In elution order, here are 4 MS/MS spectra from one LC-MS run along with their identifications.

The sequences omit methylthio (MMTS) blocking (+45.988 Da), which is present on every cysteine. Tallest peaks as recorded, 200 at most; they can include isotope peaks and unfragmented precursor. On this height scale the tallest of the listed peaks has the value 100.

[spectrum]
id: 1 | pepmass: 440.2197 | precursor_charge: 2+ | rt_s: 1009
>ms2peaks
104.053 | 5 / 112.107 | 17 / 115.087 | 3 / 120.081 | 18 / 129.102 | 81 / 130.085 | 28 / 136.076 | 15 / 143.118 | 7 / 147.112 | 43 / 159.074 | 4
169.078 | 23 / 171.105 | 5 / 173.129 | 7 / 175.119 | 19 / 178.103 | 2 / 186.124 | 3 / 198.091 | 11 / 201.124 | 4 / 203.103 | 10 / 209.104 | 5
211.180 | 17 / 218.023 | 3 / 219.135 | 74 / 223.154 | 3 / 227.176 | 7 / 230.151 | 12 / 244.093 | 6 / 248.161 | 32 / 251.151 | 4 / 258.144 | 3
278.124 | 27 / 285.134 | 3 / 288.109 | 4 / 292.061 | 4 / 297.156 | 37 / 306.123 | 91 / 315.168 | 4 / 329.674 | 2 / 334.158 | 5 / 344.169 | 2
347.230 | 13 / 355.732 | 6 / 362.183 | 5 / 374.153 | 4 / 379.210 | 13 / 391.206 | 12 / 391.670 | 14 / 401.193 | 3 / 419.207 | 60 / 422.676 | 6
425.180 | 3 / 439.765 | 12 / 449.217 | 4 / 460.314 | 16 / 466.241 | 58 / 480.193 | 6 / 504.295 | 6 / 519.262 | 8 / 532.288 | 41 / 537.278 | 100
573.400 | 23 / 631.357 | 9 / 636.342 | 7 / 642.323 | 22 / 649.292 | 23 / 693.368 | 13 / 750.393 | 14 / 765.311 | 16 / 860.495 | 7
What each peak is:
175.119  y1
379.210  y3
466.241  y4
537.278  y5
636.342  y6
693.368  y7
750.393  y8
244.093  b3
362.183  y3-NH3
449.217  y4-NH3
519.262  y5-H2O
159.074  a2
258.144  int(VAS)
315.168  int(GVAS)
120.081  imm. F
Interpretation: EGGVASGFR
Certainty: 99%
Also possible: nothing close
Monoisotopic mass: 878.4246 Da
Intensity explained: 23%
Bonds covered: 7 of 8

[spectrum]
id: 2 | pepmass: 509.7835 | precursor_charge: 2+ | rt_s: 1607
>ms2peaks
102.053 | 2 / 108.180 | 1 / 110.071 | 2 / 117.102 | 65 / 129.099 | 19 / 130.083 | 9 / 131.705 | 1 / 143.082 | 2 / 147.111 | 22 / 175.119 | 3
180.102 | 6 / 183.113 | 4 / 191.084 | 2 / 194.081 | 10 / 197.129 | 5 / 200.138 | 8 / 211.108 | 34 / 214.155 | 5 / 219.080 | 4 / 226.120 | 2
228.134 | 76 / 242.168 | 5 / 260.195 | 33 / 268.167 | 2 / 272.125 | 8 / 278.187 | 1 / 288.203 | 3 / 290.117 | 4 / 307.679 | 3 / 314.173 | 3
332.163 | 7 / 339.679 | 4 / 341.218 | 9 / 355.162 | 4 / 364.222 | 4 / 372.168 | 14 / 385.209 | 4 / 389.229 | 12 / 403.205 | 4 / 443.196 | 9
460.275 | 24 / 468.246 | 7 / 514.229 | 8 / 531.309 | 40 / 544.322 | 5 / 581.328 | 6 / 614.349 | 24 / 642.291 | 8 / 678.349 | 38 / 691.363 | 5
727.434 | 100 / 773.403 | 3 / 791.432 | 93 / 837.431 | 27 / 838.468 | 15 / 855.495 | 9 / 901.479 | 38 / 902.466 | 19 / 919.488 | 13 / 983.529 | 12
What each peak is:
147.111  y1
260.195  y2
460.275  y4
531.309  y5
678.349  y6
339.679  y6++
791.432  y7
919.488  y8
228.134  b2
341.218  b3
130.083  y1-NH3
614.349  y6-CH4SO
307.679  y6-CH4SO++
727.434  y7-CH4SO
855.495  y8-CH4SO
901.479  y8-H2O
902.466  y8-NH3
211.108  b2-NH3
200.138  a2
143.082  int(AA)
191.084  int(M(ox)A-CO)
219.080  int(M(ox)A)
272.125  int(AAE)
290.117  int(M(ox)AA)
314.173  int(AEL)
332.163  int(LM(ox)A)
385.209  int(AAEL)
Interpretation: VQLM(ox)AAELK
Certainty: 99%
Also possible: nothing close
Monoisotopic mass: 1017.5529 Da
Intensity explained: 69%
Bonds covered: 7 of 8

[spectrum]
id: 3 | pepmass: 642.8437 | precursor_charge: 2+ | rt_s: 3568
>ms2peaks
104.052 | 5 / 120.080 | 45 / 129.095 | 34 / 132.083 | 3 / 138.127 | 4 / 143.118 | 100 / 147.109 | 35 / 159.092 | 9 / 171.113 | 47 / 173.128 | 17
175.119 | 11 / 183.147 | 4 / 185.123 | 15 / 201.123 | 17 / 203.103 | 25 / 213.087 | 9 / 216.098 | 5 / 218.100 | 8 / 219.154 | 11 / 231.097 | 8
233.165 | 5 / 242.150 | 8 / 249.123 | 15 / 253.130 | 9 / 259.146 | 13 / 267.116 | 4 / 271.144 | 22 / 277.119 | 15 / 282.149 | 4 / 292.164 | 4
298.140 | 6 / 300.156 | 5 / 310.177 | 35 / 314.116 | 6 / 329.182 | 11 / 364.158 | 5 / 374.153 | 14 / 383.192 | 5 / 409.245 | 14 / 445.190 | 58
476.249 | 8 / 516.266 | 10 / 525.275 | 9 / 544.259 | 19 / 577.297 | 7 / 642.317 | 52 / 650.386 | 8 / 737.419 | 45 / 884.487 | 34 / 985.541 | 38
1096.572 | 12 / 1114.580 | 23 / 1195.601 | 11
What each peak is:
310.177  y2
409.245  y3
650.386  y5
737.419  y6
884.487  y7
985.541  y8
1114.580  y9
171.113  b2
300.156  b3
292.164  y2-H2O
1096.572  y9-H2O
383.192  b4-H2O
143.118  a2
203.103  int(ET-CO)
213.087  int(ET-H2O)
216.098  int(SQ)
231.097  int(ET)
242.150  int(QL)
249.123  int(TF)
329.182  int(SQL)
476.249  int(FSQL)
120.080  imm. F
Interpretation: GLETFSQLVYK
Certainty: 99%
Also possible: nothing close
Monoisotopic mass: 1283.6762 Da
Intensity explained: 53%
Bonds covered: 7 of 10

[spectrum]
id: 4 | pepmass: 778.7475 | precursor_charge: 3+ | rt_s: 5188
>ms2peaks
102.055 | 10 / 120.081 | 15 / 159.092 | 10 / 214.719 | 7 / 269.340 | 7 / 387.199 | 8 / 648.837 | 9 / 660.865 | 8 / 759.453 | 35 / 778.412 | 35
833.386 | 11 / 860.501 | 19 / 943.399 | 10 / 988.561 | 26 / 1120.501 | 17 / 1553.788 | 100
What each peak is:
759.453  y6
860.501  y7
988.561  y8
1120.501  b10
102.055  imm. E
120.081  imm. F
Interpretation: GSLHYQFASELLQTPVQLFR
Certainty: 90%
Also possible: nothing close
Monoisotopic mass: 2333.2168 Da
Intensity explained: 37%
Bonds covered: 4 of 19

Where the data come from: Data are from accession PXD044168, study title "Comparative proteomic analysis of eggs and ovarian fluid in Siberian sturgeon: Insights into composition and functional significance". The specimen is from Acipenser baerii. Comparative proteomic study of eggs and ovarian fluid collected from the same five hormonally stimulated Siberian sturgeon females in the spawning season. The aim was to characterise the protein composition of both materials and identify differentially abundant proteins and their functions. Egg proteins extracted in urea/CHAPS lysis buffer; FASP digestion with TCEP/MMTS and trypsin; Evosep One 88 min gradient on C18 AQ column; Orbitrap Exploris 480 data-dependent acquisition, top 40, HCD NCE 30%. Cleaved with trypsin. The mass spectrometer used for acquisition was Orbitrap Exploris 480.